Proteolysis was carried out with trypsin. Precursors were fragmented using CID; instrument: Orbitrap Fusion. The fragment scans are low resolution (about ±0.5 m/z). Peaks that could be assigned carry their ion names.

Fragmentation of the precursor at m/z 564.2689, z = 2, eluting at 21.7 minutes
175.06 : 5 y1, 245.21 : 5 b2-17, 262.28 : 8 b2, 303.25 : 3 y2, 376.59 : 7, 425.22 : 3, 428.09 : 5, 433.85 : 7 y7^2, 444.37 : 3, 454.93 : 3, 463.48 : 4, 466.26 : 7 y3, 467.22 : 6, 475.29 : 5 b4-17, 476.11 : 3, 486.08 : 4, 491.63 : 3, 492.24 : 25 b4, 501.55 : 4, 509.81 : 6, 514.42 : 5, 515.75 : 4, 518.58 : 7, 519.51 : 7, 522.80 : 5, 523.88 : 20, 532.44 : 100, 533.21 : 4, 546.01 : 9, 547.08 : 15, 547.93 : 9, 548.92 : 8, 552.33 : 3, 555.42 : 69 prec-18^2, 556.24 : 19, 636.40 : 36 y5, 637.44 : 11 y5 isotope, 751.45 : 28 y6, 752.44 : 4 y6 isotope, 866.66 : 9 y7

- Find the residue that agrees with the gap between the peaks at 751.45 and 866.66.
  Spacing 115.21 -> aspartate (D), residue mass 115.03.

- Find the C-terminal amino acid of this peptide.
  Arginine, R.

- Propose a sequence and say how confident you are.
  M[Oxidation]NDDGIYKR (confidence 0.99)

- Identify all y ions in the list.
  y1, y2, y3, y5, y6 and y7.

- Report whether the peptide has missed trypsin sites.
  The sequence shows 1: after K8.

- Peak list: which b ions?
  b2 and b4.

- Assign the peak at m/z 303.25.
  That's y2 at m/z 303.25, in other words the last 2 residues (KR), charge 1+.